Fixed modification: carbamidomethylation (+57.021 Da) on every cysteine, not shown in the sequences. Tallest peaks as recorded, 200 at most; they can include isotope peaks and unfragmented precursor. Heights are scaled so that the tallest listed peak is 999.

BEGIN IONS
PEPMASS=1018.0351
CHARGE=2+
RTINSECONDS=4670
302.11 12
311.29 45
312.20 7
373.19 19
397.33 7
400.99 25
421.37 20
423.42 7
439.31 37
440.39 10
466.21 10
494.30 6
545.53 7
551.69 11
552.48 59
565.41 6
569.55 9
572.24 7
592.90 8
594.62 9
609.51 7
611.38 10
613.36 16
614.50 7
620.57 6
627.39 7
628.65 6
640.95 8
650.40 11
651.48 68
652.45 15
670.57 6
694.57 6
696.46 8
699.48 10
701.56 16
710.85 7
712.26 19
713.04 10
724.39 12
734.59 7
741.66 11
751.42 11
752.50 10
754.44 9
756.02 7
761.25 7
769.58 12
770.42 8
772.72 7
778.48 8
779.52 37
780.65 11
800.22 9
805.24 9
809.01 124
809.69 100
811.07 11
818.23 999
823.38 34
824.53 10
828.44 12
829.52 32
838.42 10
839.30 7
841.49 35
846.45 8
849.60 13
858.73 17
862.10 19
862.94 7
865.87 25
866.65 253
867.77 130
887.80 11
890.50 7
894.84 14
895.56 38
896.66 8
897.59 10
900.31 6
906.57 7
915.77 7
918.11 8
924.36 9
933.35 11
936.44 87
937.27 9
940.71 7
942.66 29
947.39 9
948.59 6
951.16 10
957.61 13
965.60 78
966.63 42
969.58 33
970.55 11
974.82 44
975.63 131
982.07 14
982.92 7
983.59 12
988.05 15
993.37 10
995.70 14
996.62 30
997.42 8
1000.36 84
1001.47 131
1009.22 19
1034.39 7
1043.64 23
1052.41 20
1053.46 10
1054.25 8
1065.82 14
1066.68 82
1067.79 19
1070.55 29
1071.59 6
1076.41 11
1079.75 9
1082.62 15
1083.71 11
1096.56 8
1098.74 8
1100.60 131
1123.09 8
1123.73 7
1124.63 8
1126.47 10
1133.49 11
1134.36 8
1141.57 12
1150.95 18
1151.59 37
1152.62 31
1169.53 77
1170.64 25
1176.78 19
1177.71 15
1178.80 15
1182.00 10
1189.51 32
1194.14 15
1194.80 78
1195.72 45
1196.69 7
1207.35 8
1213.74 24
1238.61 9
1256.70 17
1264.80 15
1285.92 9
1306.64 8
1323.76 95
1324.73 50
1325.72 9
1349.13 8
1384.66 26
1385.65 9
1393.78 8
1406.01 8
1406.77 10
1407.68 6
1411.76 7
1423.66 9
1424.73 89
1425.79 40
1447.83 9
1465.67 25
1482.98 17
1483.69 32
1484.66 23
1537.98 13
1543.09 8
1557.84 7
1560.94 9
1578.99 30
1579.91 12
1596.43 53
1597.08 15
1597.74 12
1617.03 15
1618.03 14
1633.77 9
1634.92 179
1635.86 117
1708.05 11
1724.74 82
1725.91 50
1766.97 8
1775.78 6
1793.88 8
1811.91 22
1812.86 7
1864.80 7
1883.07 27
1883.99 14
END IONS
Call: GEDVPLTEQTVSQVLQSAK(+6.02)
Certainty: firm, 99%
Mods: a heavy SILAC label on K19
Formula: C80[13C]6H145N23O33
Explained intensity: 57%
Bonds covered: 14 of 18
Organism: Mus musculus
Order taken from the database: G1-V4, P5-L6
Interpreted peaks: 311.29 = y3; 439.31 = y4; 552.48 = y5; 651.48 = y6; 779.52 = y7; 866.65 = y8; 965.60 = y9; 1066.68 = y10; 1194.80 = y11; 1323.76 = y12; 1424.73 = y13; 1634.92 = y15; 818.23 = y15^2; 841.49 = b8; 969.58 = b9; 1070.55 = b10; 1169.53 = b11; 1384.66 = b13; 1483.69 = b14; 1724.74 = b16; 1811.91 = b17; 1883.07 = b18; 421.37 = y4-H2O; 809.01 = y15-H2O^2; 823.38 = b8-H2O; 1052.41 = b10-H2O; 1151.59 = b11-H2O; 1465.67 = b14-H2O; 1578.99 = b15-H2O; 440.39 = y4 iso1; 652.45 = y6 iso1; 780.65 = y7 iso1; 824.53 = b8-H2O iso1; 966.63 = y9 iso1; 970.55 = b9 iso1; 1053.46 = b10-H2O iso1; 1067.79 = y10 iso1; 1071.59 = b10 iso1; 1170.64 = b11 iso1; 1195.72 = y11 iso1; 1324.73 = y12 iso1; 1385.65 = b13 iso1; 1425.79 = y13 iso1; 1484.66 = b14 iso1; 1579.91 = b15-H2O iso1; 1635.86 = y15 iso1; 1725.91 = b16 iso1; 1812.86 = b17 iso1; 1883.99 = b18 iso1

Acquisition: The sample was prepared from Mus musculus. Sample conditions: strain: TtT/GF; material: cultured cells; silac mix: vehicle (light) and SB431542 TGFβ receptor I inhibitor (heavy); fraction: fraction 2. Digestion of the proteins employed trypsin. Which instrument? LTQ Orbitrap. The fragment scans are low resolution (about ±0.5 m/z).